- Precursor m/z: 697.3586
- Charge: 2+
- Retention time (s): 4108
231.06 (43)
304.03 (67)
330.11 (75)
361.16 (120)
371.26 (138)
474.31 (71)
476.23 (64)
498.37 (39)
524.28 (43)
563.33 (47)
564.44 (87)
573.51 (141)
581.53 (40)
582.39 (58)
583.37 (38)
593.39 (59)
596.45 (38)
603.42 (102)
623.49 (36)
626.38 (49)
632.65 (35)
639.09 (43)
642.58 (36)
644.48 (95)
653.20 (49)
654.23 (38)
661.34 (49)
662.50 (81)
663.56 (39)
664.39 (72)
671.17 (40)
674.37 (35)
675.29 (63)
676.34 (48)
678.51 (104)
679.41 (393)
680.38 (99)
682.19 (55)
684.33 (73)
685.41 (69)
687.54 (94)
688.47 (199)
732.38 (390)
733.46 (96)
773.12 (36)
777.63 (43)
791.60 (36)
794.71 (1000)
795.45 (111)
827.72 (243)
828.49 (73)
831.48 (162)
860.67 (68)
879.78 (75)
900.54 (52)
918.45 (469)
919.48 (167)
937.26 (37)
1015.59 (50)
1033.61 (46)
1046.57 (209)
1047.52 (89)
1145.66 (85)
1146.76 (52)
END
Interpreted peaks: y2 = 361.16; y3 = 474.31; y4 = 603.42; y5 = 732.38; y6 = 831.48; y7 = 918.45; y8 = 1046.57; y9 = 1145.66; y9²⁺ = 573.51; b4 = 476.23; b5 = 563.33; b6 = 662.50; b9 = 1033.61; y7-H2O = 900.54; y9-H2O²⁺ = 564.44; b2-H2O = 231.06; b6-H2O = 644.48; b9-H2O = 1015.59; p-H2O²⁺ = 688.47; b6 iso1 = 663.56; y5 iso1 = 733.46; y7 iso1 = 919.48; y8 iso1 = 1047.52; y9 iso1 = 1146.76
Interpretation: FTVQSVEEIWR, 0.99
Elemental formula: C64H96N16O19
Calculated mass: 1392.7038 Da
Matched intensity: 44%
Cleavages seen: 8 of 10
Source protein: Hexuronic acid methyltransferase AglP (aglP, D4GYG5)
Location: 36-46
Neutral mass: 1392.703 Da
Order not fixed by the main ion series: F1-T2, W10-R11

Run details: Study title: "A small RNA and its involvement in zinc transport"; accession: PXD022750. Sample origin: Haloferax volcanii. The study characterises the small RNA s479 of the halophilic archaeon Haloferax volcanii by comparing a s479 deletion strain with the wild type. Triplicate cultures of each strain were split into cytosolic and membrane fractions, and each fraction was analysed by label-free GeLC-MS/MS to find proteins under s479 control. The sample: strain: H66; genotype: wild type; material: cells; extract: cytosolic fraction; medium: Hv-Ca medium with uracil; time: exponential phase (OD650 0.6-0.74). Protease used: trypsin. How were the spectra acquired? On LTQ Orbitrap Velos, using CID. Fragments were measured at unit resolution, so match them within 0.5 m/z.